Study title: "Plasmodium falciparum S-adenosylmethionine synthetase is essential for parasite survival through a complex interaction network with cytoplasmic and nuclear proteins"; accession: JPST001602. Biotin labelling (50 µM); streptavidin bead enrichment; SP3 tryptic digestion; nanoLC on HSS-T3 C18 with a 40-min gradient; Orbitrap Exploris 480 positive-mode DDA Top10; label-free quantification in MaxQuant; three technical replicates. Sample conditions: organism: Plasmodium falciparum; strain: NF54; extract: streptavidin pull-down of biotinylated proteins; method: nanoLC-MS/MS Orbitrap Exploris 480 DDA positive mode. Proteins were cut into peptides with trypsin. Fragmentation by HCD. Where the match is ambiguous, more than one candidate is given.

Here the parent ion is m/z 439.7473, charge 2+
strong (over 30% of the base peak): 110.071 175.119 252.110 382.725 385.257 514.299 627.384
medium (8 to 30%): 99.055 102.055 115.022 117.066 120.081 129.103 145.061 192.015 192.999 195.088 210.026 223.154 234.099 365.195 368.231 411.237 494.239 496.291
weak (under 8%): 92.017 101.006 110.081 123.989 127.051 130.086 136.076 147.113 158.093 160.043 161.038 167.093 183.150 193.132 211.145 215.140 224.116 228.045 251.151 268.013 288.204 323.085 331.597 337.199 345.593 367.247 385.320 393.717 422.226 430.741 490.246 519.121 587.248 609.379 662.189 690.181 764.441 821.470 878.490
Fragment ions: 175.119 = y1 +R, 288.204 = y2 +L, 385.257 = y3 +P, 627.384 = y5 +EL, 252.110 = b2 +HN, 494.239 = b4 +EL, 158.093 = y1-NH3, 367.247 = y3-H2O, 368.231 = y3-NH3, 609.379 = y5-H2O, 234.099 = b2-H2O, 224.116 = a2, 430.741 = precursor-H2O++, 878.490 = precursor, 183.150 = internal-LP-CO, 211.145 = internal-LP, 102.055 = immonium E, 110.071 = immonium H
Best hit: HNELPLR (0.45); or HENLPLR (0.05)